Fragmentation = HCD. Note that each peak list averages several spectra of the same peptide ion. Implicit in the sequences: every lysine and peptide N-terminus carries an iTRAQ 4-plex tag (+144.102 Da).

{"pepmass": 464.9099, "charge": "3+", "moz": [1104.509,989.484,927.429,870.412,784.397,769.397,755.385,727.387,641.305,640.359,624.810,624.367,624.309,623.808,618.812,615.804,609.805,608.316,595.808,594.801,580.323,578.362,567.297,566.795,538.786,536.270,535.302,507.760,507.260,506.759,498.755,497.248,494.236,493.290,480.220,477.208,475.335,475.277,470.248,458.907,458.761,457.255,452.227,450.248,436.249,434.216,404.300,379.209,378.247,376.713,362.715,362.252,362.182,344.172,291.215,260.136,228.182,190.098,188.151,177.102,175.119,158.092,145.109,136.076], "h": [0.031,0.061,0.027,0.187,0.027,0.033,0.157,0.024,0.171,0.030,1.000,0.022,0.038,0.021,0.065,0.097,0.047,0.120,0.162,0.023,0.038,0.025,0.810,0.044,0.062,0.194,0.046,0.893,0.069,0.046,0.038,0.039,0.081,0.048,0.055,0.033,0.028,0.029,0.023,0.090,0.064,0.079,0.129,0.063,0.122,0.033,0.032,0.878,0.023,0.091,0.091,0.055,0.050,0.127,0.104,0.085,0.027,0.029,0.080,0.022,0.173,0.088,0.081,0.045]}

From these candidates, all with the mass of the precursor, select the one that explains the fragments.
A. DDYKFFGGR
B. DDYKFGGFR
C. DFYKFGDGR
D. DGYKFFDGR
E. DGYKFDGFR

E, i.e. DGYKFDGFR.

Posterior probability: 99%
Matched peaks: b_6(2+) 507.760, y_3 379.209, y_8(2+) 567.297, b_7(2+) 536.270, y_1 175.119, y_5 641.305, a_3 452.227, b_4(2+) 376.713, p-H2O(3+) 458.907, y_1-NH3 158.092, b_1 260.136, tag ion 145.109, y_4 494.236, y_6(2+) 457.255, b_5(2+) 450.248, y_7(2+) 538.786, b_3 480.220, y_3-NH3 362.182, int(GYK) 493.290, b_8(2+) 609.805, int(KFD) 535.302, imm Y 136.076, b_6-H2O(2+) 498.755, y_4-NH3 477.208, int(GYKF) 640.359